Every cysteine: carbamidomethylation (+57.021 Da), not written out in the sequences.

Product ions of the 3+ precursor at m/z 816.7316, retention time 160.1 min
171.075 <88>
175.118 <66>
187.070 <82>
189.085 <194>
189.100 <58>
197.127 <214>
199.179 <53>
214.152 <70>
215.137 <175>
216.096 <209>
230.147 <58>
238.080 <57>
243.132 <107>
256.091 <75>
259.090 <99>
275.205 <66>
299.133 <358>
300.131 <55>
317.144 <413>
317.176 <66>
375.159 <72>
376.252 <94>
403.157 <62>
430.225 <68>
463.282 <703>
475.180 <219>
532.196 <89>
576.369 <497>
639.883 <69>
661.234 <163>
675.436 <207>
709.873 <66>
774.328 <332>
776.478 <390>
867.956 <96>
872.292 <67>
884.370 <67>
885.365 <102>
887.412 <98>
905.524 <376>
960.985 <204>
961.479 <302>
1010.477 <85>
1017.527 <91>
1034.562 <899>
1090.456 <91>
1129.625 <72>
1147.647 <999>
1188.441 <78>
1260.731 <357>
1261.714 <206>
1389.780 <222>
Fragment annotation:
y(2) +KK 275.205
y(3) +T 376.252
y(4) +S 463.282
y(5) +I 576.369
y(6) +V 675.436
y(7) +T 776.478
y(8) +E 905.524
y(9) +E 1034.562
y(10) +L 1147.647
y(11) +I 1260.731
y(12) +E 1389.780
b(2) +TS 189.085
b(3) +Q 317.144
b(4) +I 430.225
b(10) 1188.441
y(9)-NH3 1017.527
y(10)-H2O 1129.625
y(15)-H3PO4²⁺ 867.956
y(17)-H3PO4²⁺ 960.985
b(2)-H2O 171.075
b(3)-H2O 299.133
b(10)-H3PO4 1090.456
internal GE 187.070
internal EI-CO 215.137
internal SQ 216.096
internal TK 230.147
internal EI 243.132
internal EE 259.090
y(17)-H3PO4²⁺+i 961.479
Peptide call: TSQIGES[+79.9663]FEEILEETVISTKK
Est. probability: 99%
Modifications: phosphorylation on S7; Formula: C103H171N24O42P; Monoisotopic mass: 2447.1720 Da; Bond coverage: 14 of 20; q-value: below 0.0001; Observed mass: 2447.173 Da

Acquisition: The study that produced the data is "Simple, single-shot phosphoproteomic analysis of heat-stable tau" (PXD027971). The study covers Macaca mulatta and Rattus norvegicus. Sample details: material: dorsolateral prefrontal cortex; time: 25.3 years of age; age group: aged; extract: heat-stable fraction, TiO2 phosphopeptide enrichment. Proteolysis: trypsin. The instrument used was Q Exactive.